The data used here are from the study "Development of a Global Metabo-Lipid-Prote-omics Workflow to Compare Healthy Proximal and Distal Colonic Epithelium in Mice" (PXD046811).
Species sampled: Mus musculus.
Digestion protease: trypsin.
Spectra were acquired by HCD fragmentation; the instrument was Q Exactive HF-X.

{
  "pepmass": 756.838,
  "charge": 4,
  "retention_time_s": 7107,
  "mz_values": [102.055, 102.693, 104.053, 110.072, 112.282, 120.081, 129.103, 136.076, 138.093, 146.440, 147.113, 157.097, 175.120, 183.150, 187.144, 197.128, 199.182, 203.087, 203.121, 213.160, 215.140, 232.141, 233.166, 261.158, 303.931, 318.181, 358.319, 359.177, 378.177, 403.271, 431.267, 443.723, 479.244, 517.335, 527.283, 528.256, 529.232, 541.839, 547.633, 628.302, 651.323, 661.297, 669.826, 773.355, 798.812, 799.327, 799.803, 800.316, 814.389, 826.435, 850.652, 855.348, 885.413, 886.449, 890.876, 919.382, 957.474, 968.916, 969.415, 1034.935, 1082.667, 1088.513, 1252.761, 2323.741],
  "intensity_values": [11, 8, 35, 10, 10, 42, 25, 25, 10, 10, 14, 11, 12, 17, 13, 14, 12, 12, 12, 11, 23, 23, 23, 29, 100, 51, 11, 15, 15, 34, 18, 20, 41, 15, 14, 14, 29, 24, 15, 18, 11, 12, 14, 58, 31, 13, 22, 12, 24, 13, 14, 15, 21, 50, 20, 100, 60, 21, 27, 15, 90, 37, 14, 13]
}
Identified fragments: 175.120 y1 | 232.141 y2 | 529.232 y4 | 628.302 y5 | 814.389 y6 | 885.413 y7 | 798.812 y12^2 | 855.348 y13^2 | 890.876 y14^2 | 919.382 y15^2 | 968.916 y16^2 | 528.256 b5 | 773.355 b8 | 886.449 b9 | 443.723 b9^2 | 957.474 b10 | 479.244 b10^2 | 1088.513 b11 | 378.177 b8-H2O^2 | 129.103 internal GV-CO | 157.097 internal GV | 203.087 internal AM | 359.177 internal AMVG | 102.055 imm(E) | 104.053 imm(M) | 110.072 imm(H) | 120.081 imm(F) | 136.076 imm(Y) | 969.415 y16^2 isotope
Assignment: HAGVYSTGLAMVGAIC(+57.02)DFC(+57.02)EAWVC(+57.02)HGR
Est. probability: 0.99
Other possibilities: none
Mods: carbamidomethylation on C16, carbamidomethylation on C19 and carbamidomethylation on C24 | Formula: C130H194N38O38S4 | Monoisotopic mass: 3023.3299 Da | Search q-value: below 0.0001 | Source protein: Zinc finger protein 330 (Znf330, Q922H9) | Protein positions: 86-112 | Taxon: Mus musculus | Neutral mass: 3023.323 Da | Residues the ladder does not order: H1-Y5, S6-G8, C16-E20, C24-H25